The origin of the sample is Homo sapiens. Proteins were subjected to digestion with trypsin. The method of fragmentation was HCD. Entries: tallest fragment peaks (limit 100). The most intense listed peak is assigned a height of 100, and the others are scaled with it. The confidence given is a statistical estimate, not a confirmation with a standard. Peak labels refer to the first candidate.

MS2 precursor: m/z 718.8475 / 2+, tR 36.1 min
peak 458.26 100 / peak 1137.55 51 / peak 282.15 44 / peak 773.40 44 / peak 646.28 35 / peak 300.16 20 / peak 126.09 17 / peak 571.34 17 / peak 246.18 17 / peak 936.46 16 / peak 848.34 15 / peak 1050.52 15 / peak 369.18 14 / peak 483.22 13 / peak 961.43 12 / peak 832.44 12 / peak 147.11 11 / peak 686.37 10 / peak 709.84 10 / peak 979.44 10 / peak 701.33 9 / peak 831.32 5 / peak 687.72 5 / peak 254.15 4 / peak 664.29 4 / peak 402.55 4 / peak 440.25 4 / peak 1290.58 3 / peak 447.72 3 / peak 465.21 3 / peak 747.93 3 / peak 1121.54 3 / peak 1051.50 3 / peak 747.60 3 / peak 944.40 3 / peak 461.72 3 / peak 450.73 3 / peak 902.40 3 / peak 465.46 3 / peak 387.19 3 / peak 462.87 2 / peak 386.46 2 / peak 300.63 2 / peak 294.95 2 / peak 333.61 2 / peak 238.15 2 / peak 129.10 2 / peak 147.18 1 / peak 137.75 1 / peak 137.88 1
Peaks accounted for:
y1: 147.11
y2: 246.18
y4: 458.26
y5: 571.34
y6: 686.37
y7: 773.40
y8: 936.46
y9: 1050.52
y10: 1137.55
b2: 300.16
b3: 387.19
b5: 664.29
b8: 979.44
b11: 1290.58
y1-H2O: 129.10
y4-H2O: 440.25
b2-H2O: 282.15
b3-H2O: 369.18
b4-H2O: 483.22
b5-H2O: 646.28
b7-H2O: 848.34
b8-H2O: 961.43
p-H2O^2: 709.84
Leading candidate: [Acetyl]-EKSNYSDIPDVK
ID confidence: 0.98
Modifications: acetylation on the N-terminus
Elemental formula: C62H97N15O24
Mass error: -1.8 ppm
Share of listed intensity explained: 82%
Backbone bonds with an ion: 9 of 11
Protein match: Volume-regulated anion channel subunit LRRC8B (LRRC8B, Q6P9F7)
Protein positions: 352-363
Species: Homo sapiens
Measured neutral mass: 1435.680 Da
Residues the ladder does not order: E1-K2, P9-D10